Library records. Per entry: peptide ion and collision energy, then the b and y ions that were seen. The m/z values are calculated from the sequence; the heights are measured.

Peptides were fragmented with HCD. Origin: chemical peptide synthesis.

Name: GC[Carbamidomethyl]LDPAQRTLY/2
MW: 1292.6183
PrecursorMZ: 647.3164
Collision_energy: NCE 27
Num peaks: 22
182.081 7 y1
218.059 58 b2
295.165 3 y2
331.143 12 b3
424.735 18 y7^2+
446.170 16 b4
449.714 1 b8^2+
482.248 2 y8^2+
500.237 8 b9^2+
538.790 1 y9^2+
552.314 7 y4
556.779 9 b10^2+
614.260 2 b6
680.373 5 y5
742.319 2 b7
751.410 5 y6
848.462 100 y7
898.420 2 b8
963.489 28 y8
999.468 5 b9
1076.573 13 y9
1112.552 3 b10

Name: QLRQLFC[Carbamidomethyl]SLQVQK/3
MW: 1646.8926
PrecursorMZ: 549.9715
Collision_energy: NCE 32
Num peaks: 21
147.113 90 y1
242.150 13 b2
263.658 8 b4^2+
275.171 30 y2
320.200 15 b5^2+
374.240 33 y3
398.251 12 b3
431.726 6 y7^2+
502.298 33 y4
526.310 37 b4
573.808 7 b9^2+
615.382 31 y5
639.394 83 b5
702.414 100 y6
703.882 23 y11^2+
760.424 5 y12^2+
786.462 43 b6
862.445 88 y7
946.493 8 b7
1009.514 17 y8
1033.525 8 b8

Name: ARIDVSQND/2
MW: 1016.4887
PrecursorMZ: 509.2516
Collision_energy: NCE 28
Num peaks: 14
134.045 7 y1
228.146 4 b2
248.088 39 y2
321.682 7 b6^2+
341.230 3 b3
376.146 2 y3
385.711 3 b7^2+
442.733 6 b8^2+
456.257 48 b4
463.178 4 y4
555.325 100 b5
642.357 57 b6
770.416 89 b7
884.458 8 b8

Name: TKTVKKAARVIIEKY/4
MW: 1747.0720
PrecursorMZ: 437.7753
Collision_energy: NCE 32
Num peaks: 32
182.081 100 y1
230.150 33 b2
279.684 1 b5^2+
310.176 28 y2
328.882 2 b9^3+
331.198 10 b3
343.732 4 b6^2+
361.905 2 b10^3+
379.250 2 b7^2+
397.580 14 y10^3+
399.599 5 b11^3+
430.266 10 b4
439.219 7 y3
440.278 14 y11^3+
473.301 7 y12^3+
480.308 6 b13^3+
492.819 3 b9^2+
496.300 11 y8^2+
506.984 83 y13^3+
523.007 9 b14^3+
531.819 47 y9^2+
542.353 6 b10^2+
549.682 30 y14^3+
552.303 7 y4
558.361 4 b5
595.866 28 y10^2+
655.438 15 b12^2+
659.914 19 y11^2+
665.387 2 y5
709.448 3 y12^2+
719.959 19 b13^2+
1062.631 1 y9

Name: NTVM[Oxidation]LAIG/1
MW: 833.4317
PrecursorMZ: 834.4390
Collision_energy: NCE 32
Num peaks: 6
216.098 33 b2
315.166 51 b3
462.202 100 b4
520.280 6 y5
575.286 31 b5
646.323 36 b6

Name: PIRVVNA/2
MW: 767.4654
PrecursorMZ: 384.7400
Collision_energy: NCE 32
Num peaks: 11
204.098 23 y2
211.144 12 b2
233.660 44 b4^2+
283.195 34 b5^2+
340.216 17 b6^2+
367.245 92 b3
466.314 85 b4
558.336 66 y5
565.382 89 b5
671.420 100 y6
679.425 61 b6

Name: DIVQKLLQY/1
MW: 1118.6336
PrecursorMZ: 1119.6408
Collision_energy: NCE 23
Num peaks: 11
229.118 2 b2
328.187 7 b3
456.245 13 b4
584.340 18 b5
664.403 15 y5
697.424 70 b6
792.461 15 y6
810.508 99 b7
891.530 6 y7
938.567 100 b8
1004.614 5 y8